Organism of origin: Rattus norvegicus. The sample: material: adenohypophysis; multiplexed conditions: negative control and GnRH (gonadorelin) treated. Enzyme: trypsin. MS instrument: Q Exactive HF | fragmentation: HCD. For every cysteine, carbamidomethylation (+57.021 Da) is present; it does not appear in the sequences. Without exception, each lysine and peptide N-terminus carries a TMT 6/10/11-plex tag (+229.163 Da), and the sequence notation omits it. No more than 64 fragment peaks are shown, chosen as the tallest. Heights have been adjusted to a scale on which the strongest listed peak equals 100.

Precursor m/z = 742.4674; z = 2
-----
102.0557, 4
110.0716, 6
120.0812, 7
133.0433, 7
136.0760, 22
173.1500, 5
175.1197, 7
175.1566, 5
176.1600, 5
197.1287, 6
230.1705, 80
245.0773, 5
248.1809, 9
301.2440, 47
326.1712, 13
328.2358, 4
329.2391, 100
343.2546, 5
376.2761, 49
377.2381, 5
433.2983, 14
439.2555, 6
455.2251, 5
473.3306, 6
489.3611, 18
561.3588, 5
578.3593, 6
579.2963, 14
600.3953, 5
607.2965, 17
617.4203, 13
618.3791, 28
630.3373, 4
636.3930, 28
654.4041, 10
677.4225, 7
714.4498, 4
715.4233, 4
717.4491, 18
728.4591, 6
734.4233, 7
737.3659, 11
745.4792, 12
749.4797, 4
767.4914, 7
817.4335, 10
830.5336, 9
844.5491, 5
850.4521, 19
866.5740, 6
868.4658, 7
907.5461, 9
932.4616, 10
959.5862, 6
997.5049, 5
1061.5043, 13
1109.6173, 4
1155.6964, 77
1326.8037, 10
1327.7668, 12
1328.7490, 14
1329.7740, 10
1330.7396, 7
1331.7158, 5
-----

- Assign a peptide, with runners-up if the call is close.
  VPVEIVGQGK
Est. probability: 99%

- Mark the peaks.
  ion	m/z
y1	376.2761
y2	433.2983
y3	561.3588
y4	618.3791
y5	717.4491
y6	830.5336
y9	1155.6964
b1	329.2391
b4	654.4041
b5	767.4914
b4-H2O	636.3930
b5-H2O	749.4797
a1	301.2440
internal PV	197.1287
internal PVE	326.1712
internal PVEI	439.2555
imm(E)	102.0557
tag ion	230.1705